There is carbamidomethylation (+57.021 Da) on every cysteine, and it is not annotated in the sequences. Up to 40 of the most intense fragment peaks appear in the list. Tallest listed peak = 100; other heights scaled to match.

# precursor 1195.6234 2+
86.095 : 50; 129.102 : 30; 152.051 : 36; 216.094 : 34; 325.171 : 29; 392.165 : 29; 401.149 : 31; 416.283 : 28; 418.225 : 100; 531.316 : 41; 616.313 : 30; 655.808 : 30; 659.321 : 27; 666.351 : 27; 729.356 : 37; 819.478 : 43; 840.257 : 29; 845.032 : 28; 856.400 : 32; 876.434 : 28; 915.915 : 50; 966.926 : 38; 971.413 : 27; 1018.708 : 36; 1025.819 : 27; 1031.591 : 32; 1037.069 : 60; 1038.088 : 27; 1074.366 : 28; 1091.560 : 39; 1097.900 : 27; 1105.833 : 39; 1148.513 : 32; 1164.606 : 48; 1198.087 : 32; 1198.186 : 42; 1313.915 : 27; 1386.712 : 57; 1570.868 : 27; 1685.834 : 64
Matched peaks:
- 418.23: y4+
- 531.32: y5+ +L
- 1386.71: y12+
- 1570.87: y14+ +AL
- 1091.56: b10+
- 129.10: y1-H2O+
- 86.10: imm. L/I
Peptide candidates:
1. IYDLSIDALSPTFYFLLPSSK: 90%
Mods: none
Chemical formula: C115H172N22O33
Theoretical neutral mass: 2389.2457 Da
Mass error: -5.6 ppm
Matched intensity: 23%
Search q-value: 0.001
Precursor neutral mass: 2389.232 Da

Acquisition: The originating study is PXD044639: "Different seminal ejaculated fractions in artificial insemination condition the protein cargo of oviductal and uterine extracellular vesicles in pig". The biological source of the sample is Sus scrofa domesticus. Sample conditions: strain: Large White x Landrace crossbred sows; time: day 6 after onset of estrus or insemination; method: Agilent 6550 Q-TOF, reversed-phase C18, positive ESI, auto MS/MS. Proteins were subjected to digestion with trypsin. Fragmentation technique: CID.